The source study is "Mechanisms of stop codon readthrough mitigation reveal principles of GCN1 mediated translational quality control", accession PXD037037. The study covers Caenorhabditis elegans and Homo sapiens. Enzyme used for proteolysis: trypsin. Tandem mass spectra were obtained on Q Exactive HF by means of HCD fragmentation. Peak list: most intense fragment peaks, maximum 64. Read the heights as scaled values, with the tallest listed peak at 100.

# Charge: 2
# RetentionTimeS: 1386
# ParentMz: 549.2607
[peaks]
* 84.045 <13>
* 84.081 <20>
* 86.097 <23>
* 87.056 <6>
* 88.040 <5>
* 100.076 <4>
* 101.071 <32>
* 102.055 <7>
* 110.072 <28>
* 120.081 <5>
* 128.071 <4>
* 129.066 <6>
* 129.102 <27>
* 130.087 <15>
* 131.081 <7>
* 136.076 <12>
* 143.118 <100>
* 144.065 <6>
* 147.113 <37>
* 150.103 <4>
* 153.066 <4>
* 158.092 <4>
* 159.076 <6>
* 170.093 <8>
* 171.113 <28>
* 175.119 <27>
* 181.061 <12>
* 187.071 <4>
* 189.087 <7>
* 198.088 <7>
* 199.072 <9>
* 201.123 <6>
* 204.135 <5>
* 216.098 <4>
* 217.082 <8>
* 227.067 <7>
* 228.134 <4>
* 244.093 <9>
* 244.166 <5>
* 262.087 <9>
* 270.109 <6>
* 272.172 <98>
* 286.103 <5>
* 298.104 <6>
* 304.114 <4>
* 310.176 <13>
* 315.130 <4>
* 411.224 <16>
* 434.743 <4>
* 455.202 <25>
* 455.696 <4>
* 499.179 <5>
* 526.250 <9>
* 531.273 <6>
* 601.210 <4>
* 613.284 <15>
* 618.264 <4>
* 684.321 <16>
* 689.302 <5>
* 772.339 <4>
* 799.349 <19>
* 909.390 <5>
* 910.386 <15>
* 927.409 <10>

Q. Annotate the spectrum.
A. {"147.113": "y1+", "310.176": "y2+", "411.224": "y3+", "526.250": "y4+", "613.284": "y5+", "684.321": "y6+", "799.349": "y7+", "927.409": "y8+", "171.113": "b2+", "129.102": "y1-H2O+", "130.087": "y1-NH3+", "909.390": "y8-H2O+", "910.386": "y8-NH3+", "455.202": "y8-H2O++", "455.696": "y8-NH3++", "143.118": "a2+", "131.081": "internal-AS-CO", "159.076": "internal-AS", "187.071": "internal-DA", "189.087": "internal-DT-CO", "199.072": "internal-DT-H2O", "216.098": "internal-QD-CO", "217.082": "internal-DT", "228.134": "internal-VQ", "244.093": "internal-QD", "286.103": "internal-SDT-H2O", "304.114": "internal-SDT", "315.130": "internal-QDA", "84.045": "imm Q-NH3", "84.081": "imm K-NH3", "88.040": "imm D", "101.071": "imm Q", "136.076": "imm Y"}

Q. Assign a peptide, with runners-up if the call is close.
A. AVQDASDTYK, 99%

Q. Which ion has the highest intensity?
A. The ion a2+ gives the peak at m/z 143.118; it corresponds to the first 2 residues (AV), charge 1+, minus CO.

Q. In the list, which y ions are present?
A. y1, y2, y3, y4, y5, y6, y7 and y8.